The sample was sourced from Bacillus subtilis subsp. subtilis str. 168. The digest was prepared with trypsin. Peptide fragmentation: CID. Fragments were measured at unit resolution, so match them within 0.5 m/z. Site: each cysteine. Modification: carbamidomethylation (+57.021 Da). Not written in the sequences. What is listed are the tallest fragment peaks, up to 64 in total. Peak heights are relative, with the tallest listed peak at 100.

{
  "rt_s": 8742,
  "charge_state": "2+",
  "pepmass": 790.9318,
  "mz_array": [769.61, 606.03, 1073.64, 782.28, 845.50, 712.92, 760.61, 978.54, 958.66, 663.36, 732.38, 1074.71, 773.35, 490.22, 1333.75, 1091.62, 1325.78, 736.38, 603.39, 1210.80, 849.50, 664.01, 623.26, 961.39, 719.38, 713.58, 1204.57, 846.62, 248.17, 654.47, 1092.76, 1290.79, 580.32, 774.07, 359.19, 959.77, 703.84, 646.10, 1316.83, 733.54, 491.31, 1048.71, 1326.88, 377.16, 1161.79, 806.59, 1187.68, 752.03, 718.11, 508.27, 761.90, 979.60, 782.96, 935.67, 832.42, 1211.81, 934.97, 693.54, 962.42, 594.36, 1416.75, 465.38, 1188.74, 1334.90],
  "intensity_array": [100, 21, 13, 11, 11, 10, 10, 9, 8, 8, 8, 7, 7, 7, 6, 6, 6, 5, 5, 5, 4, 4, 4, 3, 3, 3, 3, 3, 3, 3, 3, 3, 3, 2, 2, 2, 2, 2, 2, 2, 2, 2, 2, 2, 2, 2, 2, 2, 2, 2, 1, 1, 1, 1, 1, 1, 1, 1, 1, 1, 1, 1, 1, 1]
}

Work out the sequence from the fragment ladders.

Charge 2+ and m/z 790.9318 put the neutral mass of the precursor at 1579.849 Da.

Reading the y ions from the C-terminus, with water plus a proton (19.018) as the start:
y2 248.17: +229.15 = a mass that would fit D + N, or K/Q + T
y(n) 603.39: +355.22 = a gap, left open
y(n) 732.38: +128.99 = E
y(n) 845.50: +113.12 = L/I
y(n) 958.66: +113.16 = L/I
y(n) 1073.64: +114.98 = D
y(n) 1210.80: +137.16 = H
y(n) 1325.78: +114.98 = D
Last y ion to MH+: 255.08 = a mass that would fit R + V

b ions in order from the N-terminus, measured from a proton (1.007):
b(n) 623.26: +622.25 = a gap, left open
b(n) 736.38: +113.12 = L/I
b(n) 849.50: +113.12 = L/I
b(n) 978.54: +129.04 = E
b(n) 1091.62: +113.08 = L/I
b(n) 1204.57: +112.95 = L/I
b(n) 1333.75: +129.18 = E
Whole peptide (MH+, less water) minus the last b ion: 229.10 = a mass that would fit D + N, or K/Q + T

Partial sequence: [gap 255.08]DHDLLELLE[gap 229.15]. Leu and Ile weigh the same, so both are written L.

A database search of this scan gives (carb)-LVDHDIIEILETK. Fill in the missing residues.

Gap 255.08 -> (carb)-LV (255.158)
Gap 229.15 -> TK (229.143)
The peptide's calculated mass is 1579.846 Da.

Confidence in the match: strong, 85%
Marked peaks:
  248.17 y2
  603.39 y5
  732.38 y6
  845.50 y7
  958.66 y8
  1073.64 y9
  1210.80 y10
  606.03 y10 2+
  1325.78 y11
  663.36 y11 2+
  712.92 y12 2+
  623.26 b5
  736.38 b6
  849.50 b7
  978.54 b8
  1091.62 b9
  1204.57 b10
  1333.75 b11
  359.19 y3-H2O
  654.47 y11-H2O 2+
  719.38 b6-NH3
  1416.75 b12-H2O
  782.28 parent-H2O 2+
  733.54 y6 isotope
  846.62 y7 isotope
  959.77 y8 isotope
  979.60 b8 isotope
  1074.71 y9 isotope
  1092.76 b9 isotope
  1211.81 y10 isotope
  1326.88 y11 isotope
  1334.90 b11 isotope